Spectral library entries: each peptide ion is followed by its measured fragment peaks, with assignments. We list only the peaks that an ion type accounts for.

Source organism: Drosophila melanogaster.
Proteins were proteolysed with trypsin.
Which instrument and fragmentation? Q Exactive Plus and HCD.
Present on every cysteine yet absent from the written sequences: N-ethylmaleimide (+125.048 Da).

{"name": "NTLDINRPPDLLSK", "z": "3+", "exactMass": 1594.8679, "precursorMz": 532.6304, "productMz": [129.102, 130.086, 147.113, 187.144, 188.103, 197.129, 198.088, 199.072, 201.124, 215.139, 216.098, 216.135, 228.135, 229.119, 234.145, 311.172, 347.229, 460.313, 520.299, 526.628, 526.958, 576.841, 634.354, 690.897, 741.422, 769.444], "I": [0.37, 0.11, 0.28, 0.18, 0.40, 0.12, 0.09, 0.14, 0.10, 0.15, 0.40, 0.11, 0.13, 0.08, 0.38, 0.09, 0.07, 0.22, 0.32, 0.12, 0.28, 0.42, 1.00, 0.87, 0.18, 0.12], "ann": ["y1-H2O", "y1-NH3", "y1", "internal TL-CO", "a2", "internal TL-H2O", "b2-H2O", "b2-NH3", "internal LS", "internal TL", "b2", "y2-H2O", "internal IN", "internal LD", "y2", "b3-H2O", "y3", "y4", "y9++", "prec-H2O+++", "prec-NH3+++", "y10++", "y11++", "y12++", "y13++", "y7"]}
Confidence: firm, 99%

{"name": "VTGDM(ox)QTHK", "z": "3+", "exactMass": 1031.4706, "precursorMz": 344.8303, "productMz": [72.082, 74.061, 84.045, 84.081, 110.072, 129.102, 130.086, 147.113, 173.129, 201.123, 258.145, 356.174, 384.685, 385.220, 388.175, 416.684, 435.208, 458.203, 467.208], "I": [1.00, 0.30, 0.06, 0.45, 0.19, 0.72, 0.13, 0.25, 0.15, 0.05, 0.06, 0.04, 0.08, 0.06, 0.06, 0.21, 0.09, 0.05, 0.14], "ann": ["V immonium", "y1++", "Q-NH3 immonium", "K-NH3 immonium", "H immonium", "y1-H2O", "y1-NH3", "y1", "a2", "b2", "b3", "y6-CH4SO++", "y7-CH4SO++", "y3", "y6++", "y7++", "y8-CH4SO++", "y8-H2O++", "y8++"]}
Confidence: good, 95%

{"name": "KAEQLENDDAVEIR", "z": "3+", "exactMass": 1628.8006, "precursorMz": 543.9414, "productMz": [143.118, 171.113, 175.119, 200.139, 230.077, 231.061, 258.661, 288.203, 311.171, 329.181, 345.105, 399.235, 417.246, 440.214, 457.241, 516.315, 552.314, 553.298, 570.325, 587.351, 682.343, 699.367, 702.378, 813.409, 817.405, 931.448, 1025.453, 1026.436, 1043.464, 1097.481, 1114.503], "I": [0.06, 0.06, 0.28, 0.08, 0.15, 0.06, 0.07, 0.47, 0.10, 0.09, 0.06, 0.08, 1.00, 0.11, 0.18, 0.79, 0.06, 0.09, 0.34, 0.56, 0.06, 0.26, 0.36, 0.06, 0.18, 0.22, 0.06, 0.08, 0.17, 0.09, 0.10], "ann": ["internal AV-CO", "internal AV", "y1", "b2", "internal ND", "internal DD", "y4++", "y2", "b3-H2O", "b3", "internal NDD", "y3-H2O", "y3", "b4-NH3", "b4", "y4", "b5-H2O", "b5-NH3", "b5", "y5", "b6-NH3", "b6", "y6", "b7", "y7", "y8", "b9-H2O", "b9-NH3", "b9", "b10-NH3", "b10"]}
Confidence: firm, 99%

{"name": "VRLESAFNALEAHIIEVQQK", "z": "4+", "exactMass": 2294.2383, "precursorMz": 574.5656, "productMz": [239.150, 451.230, 494.764, 497.789, 498.302, 533.308, 567.325, 585.337, 588.822, 589.316, 597.828, 628.378, 631.342, 654.370, 656.373, 689.888, 738.400, 744.425, 746.910, 803.442, 811.933, 857.511, 917.488, 994.568], "I": [0.09, 0.09, 0.10, 0.11, 0.10, 0.15, 0.12, 0.20, 0.10, 0.13, 0.23, 0.23, 0.11, 0.36, 1.00, 0.32, 0.12, 0.26, 0.37, 0.27, 0.12, 0.12, 0.12, 0.12], "ann": ["b2-NH3", "internal LEAH", "b9++", "y8++", "b4", "y9++", "b5-H2O", "b5", "y10-H2O++", "y10-NH3++", "y10++", "a6", "y5", "y11++", "b6", "y12++", "y13-NH3++", "y6", "y13++", "b7", "y14-NH3++", "y7", "b8", "y8"]}
Confidence: firm, 99%